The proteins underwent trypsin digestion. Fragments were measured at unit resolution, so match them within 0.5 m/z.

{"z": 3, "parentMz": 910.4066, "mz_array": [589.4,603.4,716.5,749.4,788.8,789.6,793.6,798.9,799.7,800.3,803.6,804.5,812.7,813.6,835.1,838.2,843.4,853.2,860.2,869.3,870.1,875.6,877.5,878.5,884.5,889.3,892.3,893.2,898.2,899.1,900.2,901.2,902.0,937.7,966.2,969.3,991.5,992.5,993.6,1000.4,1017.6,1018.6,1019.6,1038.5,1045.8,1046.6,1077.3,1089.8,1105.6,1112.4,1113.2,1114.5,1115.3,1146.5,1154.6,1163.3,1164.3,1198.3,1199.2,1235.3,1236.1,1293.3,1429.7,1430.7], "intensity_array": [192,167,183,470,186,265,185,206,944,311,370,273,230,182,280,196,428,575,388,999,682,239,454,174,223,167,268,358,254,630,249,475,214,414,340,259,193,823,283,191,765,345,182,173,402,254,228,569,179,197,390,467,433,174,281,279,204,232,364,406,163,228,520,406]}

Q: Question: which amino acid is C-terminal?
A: Lysine, K.

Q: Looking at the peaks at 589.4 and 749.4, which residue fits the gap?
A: The peaks are 160.0 apart, matching cysteine (C) with carbamidomethylation with residue mass 160.0.

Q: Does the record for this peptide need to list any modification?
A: Yes, record carbamidomethylation on C7 and carbamidomethylation on C20.

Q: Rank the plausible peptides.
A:
1) TFGVFSC[Carbamidomethyl]GPPNMTNNLDGAC[Carbamidomethyl]TNLNK (near certain)

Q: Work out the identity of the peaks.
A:
589.4: y5+
749.4: y6+
869.3: b16++
877.5: y8+
878.5: y8+ iso1
889.3: y16++
937.7: y17++
966.2: y18++
992.5: y9+
993.6: y9+ iso1
1045.8: y19++
1089.8: y20++
1105.6: y10+
1146.5: b11-H2O+
1163.3: y21++
1235.3: b23++

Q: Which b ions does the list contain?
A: b16 and b23.